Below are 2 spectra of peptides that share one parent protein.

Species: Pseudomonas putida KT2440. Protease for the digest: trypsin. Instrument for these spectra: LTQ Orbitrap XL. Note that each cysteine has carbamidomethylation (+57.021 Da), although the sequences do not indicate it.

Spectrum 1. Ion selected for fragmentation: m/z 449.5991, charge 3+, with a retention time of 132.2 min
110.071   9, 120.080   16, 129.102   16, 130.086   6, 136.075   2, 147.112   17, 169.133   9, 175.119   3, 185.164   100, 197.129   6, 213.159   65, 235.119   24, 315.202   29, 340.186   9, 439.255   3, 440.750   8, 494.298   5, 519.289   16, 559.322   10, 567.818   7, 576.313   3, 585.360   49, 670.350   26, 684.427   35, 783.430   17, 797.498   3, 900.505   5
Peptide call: LVPHEVLPFPAK (99%)
Interpreted peaks: 110.071 imm. H, 120.080 imm. F, 129.102 y1-H2O, 130.086 y1-NH3, 147.112 y1, 169.133 internal-VP-CO, 185.164 a2, 197.129 internal-VP, 213.159 b2, 235.119 internal-PH, 315.202 y3, 439.255 internal-EVLP, 519.289 y9++, 559.322 y5, 567.818 y10++, 576.313 b5

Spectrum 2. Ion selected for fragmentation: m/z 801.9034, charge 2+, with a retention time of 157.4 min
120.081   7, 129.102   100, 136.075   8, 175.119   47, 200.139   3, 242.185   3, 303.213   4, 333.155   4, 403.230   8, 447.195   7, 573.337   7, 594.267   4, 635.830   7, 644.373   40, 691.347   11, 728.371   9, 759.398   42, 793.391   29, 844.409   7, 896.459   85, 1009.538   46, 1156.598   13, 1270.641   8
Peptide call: FGQNFLHDAGIIDR (99%)
Interpreted peaks: 120.081 imm. F, 175.119 y1, 333.155 b3, 403.230 y3, 447.195 b4, 573.337 y5, 594.267 b5, 635.830 y11++, 644.373 y6, 691.347 y12-NH3++, 728.371 y13++, 759.398 y7, 793.391 p-NH3++, 844.409 b7, 896.459 y8, 1009.538 y9, 1156.598 y10, 1270.641 y11

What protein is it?
Ribosomal RNA small subunit methyltransferase A (rsmA, Q88QT6).

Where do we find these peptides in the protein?
FGQNFLHDAGIIDR (13-26), LVPHEVLPFPAK (191-202).

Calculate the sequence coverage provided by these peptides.
Coverage: 26 of 267 residues, 10%.